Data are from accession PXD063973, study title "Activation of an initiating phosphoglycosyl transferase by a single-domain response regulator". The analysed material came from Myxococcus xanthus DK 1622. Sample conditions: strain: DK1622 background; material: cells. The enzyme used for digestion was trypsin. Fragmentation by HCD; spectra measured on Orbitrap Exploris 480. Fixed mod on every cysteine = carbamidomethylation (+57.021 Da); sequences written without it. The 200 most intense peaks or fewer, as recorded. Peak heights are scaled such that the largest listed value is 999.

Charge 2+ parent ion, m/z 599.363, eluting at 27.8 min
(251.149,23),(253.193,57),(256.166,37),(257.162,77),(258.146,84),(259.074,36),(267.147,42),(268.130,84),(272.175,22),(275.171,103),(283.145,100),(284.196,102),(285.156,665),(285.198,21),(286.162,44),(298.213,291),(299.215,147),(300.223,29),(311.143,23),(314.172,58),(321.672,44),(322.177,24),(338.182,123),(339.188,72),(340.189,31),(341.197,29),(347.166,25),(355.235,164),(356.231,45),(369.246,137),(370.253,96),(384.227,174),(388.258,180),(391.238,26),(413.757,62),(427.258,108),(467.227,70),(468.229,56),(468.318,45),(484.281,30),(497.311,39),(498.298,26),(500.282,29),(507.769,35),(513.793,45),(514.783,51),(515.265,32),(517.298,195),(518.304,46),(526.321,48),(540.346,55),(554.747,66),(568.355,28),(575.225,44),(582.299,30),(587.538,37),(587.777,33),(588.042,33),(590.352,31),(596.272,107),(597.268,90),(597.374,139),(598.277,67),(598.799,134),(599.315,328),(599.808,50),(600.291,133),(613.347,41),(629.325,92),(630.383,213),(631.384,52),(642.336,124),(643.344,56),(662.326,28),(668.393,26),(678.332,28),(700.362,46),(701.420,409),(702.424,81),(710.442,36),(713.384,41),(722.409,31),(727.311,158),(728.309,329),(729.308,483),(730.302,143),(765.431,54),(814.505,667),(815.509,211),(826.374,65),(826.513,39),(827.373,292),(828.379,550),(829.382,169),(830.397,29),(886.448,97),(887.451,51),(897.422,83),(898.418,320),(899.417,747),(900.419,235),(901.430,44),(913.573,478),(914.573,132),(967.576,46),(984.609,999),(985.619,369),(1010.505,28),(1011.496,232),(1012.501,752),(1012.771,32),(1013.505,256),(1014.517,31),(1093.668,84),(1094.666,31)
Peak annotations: 257.162 (a3), 258.146 (y2-NH3), 267.147 (b3-H2O), 268.130 (b3-NH3), 275.171 (y2), 284.196 (AVL internal), 285.156 (b3), 285.198 (AVL internal isotope), 286.162 (b3 isotope), 314.172 (AIE internal), 355.235 (AVLA internal), 356.231 (a4), 384.227 (b4), 388.258 (y3), 427.258 (LAIE internal), 484.281 (IEIQ internal), 497.311 (b5), 517.298 (y4), 518.304 (y4 isotope), 630.383 (y5), 631.384 (y5 isotope), 701.420 (y6), 702.424 (y6 isotope), 814.505 (y7), 815.509 (y7 isotope), 913.573 (y8), 914.573 (y8 isotope), 967.576 (y9-NH3), 984.609 (y9), 985.619 (y9 isotope)
Assignment: NVAVLAIEIQK
How sure: 99%
Modified residues: none | Calculated mass: 1196.7129 Da | Explained intensity: 39% | Bonds covered: 8 of 10 | Source protein: Non-ribosomal peptide synthetase (MXAN_4296, Q1D4F2) | Position in protein: 1392-1402 | Taxon: Myxococcus xanthus
Apparently also in the isolation window: AILAVMEEYR, charge 2, m/z 597.81; its peaks: 298.213 (b3), 338.182 (y2), 467.227 (y3), 468.318 (b5), 596.272 (y4), 727.311 (y5), 826.374 (y6), 1010.505 (y8)